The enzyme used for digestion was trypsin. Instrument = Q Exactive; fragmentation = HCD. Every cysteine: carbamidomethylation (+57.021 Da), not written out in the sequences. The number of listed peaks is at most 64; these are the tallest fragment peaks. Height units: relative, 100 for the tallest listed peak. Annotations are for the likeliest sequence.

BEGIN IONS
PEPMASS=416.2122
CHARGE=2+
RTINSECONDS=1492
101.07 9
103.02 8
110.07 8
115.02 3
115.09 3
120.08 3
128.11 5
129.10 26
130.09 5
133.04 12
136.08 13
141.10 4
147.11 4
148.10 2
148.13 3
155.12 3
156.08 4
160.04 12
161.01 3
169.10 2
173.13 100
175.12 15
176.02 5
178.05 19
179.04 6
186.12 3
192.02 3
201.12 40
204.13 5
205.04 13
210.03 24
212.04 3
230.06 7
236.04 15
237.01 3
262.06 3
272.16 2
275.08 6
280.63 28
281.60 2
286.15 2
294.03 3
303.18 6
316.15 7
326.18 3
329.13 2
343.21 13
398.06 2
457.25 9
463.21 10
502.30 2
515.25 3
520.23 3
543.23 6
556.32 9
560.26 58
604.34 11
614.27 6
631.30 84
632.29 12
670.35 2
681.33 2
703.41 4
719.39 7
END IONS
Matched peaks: a2+ at 173.13, y5+ at 631.30, y4+ at 560.26, b2+ at 201.12, y4++ at 280.63, y1+ at 175.12, immonium C(cam) at 133.04, y3+ at 463.21, immonium Q at 101.07, y5++ at 316.15, y2+ at 303.18, y5-NH3+ at 614.27, y4-NH3+ at 543.23, int(AP-CO) at 141.10, b3+ at 272.16, int(APC) at 329.13, int(AP) at 169.10, y2-NH3+ at 286.15
Best hit: TVAPCQR
Estimated confidence: 95%
Modifications: only the fixed ones
Elemental formula: C33H58N12O11S
Calculated mass: 830.4069 Da
Error: +3.6 ppm
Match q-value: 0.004
Measured neutral mass: 830.410 Da